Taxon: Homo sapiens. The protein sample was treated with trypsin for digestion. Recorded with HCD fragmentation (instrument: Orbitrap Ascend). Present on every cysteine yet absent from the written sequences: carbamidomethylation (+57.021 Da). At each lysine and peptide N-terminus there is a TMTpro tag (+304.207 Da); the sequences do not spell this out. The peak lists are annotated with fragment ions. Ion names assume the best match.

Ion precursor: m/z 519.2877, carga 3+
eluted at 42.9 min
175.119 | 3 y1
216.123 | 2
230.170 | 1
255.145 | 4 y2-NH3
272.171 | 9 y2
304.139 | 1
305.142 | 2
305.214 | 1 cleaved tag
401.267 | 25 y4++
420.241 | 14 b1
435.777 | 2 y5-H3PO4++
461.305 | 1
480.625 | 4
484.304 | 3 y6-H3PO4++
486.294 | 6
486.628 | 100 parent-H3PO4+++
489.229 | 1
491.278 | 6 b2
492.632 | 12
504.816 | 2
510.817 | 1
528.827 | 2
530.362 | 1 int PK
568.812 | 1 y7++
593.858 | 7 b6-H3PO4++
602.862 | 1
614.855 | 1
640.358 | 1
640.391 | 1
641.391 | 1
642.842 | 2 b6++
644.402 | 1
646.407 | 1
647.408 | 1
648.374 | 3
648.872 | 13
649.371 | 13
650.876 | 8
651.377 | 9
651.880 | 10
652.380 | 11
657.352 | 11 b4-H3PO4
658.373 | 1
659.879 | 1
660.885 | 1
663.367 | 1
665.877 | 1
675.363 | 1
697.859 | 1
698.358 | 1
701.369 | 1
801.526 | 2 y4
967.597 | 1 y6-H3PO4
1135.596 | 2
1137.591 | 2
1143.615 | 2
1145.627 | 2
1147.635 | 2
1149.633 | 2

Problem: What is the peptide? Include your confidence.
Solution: DAPS[Phospho]PKPR
Chance of being right: 99%

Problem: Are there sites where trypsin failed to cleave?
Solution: There are none.

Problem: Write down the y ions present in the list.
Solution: y1, y2, y4 and y7.